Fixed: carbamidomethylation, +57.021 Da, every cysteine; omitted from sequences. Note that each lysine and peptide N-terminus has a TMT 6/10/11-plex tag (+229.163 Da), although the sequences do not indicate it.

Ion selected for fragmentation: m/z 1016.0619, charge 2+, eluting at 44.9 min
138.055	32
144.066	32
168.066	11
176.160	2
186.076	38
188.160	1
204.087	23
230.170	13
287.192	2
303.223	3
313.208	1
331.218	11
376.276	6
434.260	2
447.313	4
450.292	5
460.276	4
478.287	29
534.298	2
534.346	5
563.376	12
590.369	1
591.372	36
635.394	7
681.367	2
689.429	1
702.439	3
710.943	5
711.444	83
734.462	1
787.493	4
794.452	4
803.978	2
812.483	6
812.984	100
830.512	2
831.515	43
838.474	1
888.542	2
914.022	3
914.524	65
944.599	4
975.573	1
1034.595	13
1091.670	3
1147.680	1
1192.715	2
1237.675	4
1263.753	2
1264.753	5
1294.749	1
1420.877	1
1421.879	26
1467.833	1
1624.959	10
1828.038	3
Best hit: TFIPVTSAK with O-linked sugar of composition HexNAc3 (+609.238 Da); the site is not settled - very likely
Assignments:
- 138.055: HexNAc fragment oxonium
- 144.066: HexNAc fragment oxonium
- 168.066: HexNAc-2H2O oxonium
- 186.076: HexNAc-H2O oxonium
- 204.087: HexNAc oxonium
- 230.170: tag ion
- 303.223: a1+
- 331.218: b1+
- 376.276: y1+
- 447.313: y2+
- 450.292: a2+
- 460.276: b2-H2O+
- 478.287: b2+
- 534.346: y3+
- 563.376: a3+
- 591.372: b3+
- 635.394: y4+
- 711.444: Y0++
- 734.462: y5+
- 787.493: b5+
- 812.984: Y1++
- 831.515: y6+
- 888.542: b6+
- 944.599: y7+
- 975.573: b7+
- 1091.670: y8+
- 1421.879: Y0+
- 1624.959: Y1+

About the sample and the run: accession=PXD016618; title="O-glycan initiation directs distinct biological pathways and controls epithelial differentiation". The analysed material came from Homo sapiens. Recorded for this sample: run type: fraction series; strain: HaCaT; material: keratinocyte cell line; extract: Jacalin lectin enriched desialylated O-glycopeptides; method: TMT10plex, Orbitrap Fusion, HCD/ETD; mixed conditions: wild type, GALNT1 knockout, GALNT2 knockout, GALNT3 knockout (three clones each); fraction: high pH fraction 7. Enzyme: trypsin.